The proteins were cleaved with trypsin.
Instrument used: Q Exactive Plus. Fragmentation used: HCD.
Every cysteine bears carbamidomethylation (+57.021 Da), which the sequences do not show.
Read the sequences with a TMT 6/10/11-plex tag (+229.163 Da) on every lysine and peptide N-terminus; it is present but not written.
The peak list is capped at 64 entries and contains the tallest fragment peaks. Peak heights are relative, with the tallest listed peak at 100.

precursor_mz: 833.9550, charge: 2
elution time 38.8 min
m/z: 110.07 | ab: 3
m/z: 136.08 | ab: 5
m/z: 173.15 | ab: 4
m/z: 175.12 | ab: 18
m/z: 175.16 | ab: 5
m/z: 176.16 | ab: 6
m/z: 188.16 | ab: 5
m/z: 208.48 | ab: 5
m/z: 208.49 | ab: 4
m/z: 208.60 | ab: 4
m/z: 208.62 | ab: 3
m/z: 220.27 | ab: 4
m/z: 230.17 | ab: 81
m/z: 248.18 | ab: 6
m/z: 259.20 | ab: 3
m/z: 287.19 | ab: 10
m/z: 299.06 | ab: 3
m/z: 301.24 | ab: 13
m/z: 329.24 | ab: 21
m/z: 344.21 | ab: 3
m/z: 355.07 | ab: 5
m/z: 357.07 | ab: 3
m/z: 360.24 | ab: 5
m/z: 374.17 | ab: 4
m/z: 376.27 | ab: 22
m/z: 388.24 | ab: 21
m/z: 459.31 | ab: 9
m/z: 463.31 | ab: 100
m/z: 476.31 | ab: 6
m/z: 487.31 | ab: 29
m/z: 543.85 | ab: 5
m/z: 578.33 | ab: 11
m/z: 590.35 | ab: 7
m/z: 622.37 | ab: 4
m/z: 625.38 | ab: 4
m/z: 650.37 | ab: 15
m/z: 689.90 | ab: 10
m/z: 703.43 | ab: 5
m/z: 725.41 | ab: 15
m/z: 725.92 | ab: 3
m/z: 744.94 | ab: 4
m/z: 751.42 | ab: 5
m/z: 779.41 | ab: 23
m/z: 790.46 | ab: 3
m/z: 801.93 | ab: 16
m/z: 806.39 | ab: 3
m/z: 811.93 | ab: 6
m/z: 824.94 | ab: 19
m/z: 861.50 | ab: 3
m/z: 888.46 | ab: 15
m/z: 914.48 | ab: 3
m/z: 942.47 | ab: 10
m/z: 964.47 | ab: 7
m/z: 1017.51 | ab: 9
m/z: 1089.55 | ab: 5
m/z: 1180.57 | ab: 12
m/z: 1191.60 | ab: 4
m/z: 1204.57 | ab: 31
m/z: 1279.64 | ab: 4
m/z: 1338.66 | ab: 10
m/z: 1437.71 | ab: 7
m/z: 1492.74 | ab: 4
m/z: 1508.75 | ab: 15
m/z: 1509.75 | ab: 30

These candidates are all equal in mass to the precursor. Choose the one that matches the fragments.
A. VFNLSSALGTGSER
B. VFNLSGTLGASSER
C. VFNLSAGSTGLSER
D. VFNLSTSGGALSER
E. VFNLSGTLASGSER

C, which is VFNLSAGSTGLSER.

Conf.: 99%
Identified fragments: y1 at 175.12; whole tag at 230.17; a1 at 301.24; b1 at 329.24; y3-NH3 at 374.17; b2 at 476.31; b3 at 590.35; b4 at 703.43; b5 at 790.46; y8 at 806.39; precursor-H2O^2 at 824.94; b6 at 861.50; y10 at 964.47; y12 at 1191.60; y13 at 1338.66
Further peaks fit a co-eluting peptide: GTVYEYFDSK (2+), giving y1 at 376.27; b2 at 388.24; y2 at 463.31; b3 at 487.31; y3 at 578.33; b4 at 650.37; b5 at 779.41; y5 at 888.46; b6 at 942.47; y6 at 1017.51; b7 at 1089.55; y7 at 1180.57; b8 at 1204.57; y8 at 1279.64